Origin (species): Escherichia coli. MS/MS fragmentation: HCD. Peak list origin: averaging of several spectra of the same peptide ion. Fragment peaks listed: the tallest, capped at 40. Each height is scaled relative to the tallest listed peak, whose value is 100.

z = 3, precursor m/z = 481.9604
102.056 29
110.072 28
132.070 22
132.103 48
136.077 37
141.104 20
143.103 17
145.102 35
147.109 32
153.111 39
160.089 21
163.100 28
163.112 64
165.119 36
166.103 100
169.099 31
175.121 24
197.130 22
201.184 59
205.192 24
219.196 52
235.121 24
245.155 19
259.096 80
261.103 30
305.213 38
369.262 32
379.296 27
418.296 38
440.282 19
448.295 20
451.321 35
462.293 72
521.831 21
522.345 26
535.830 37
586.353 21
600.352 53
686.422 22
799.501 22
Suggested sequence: [iTRAQ8plex]-K[iTRAQ8plex]GEFELL, 99%
Modifications: an iTRAQ 8-plex tag on the N-terminus and an iTRAQ 8-plex tag on K1
Calculated monoisotopic mass: 1442.8594 Da
Backbone bonds with an ion: 5 of 6
Source protein: Periplasmic beta-glucosidase (bglX, P33363)
Protein positions: 759-765
Fragment ions: 102.056 imm E | 132.103 y1 | 305.213 whole tag | 369.262 b1^2 | 462.293 b3^2 | 535.830 b4^2 | 600.352 b5^2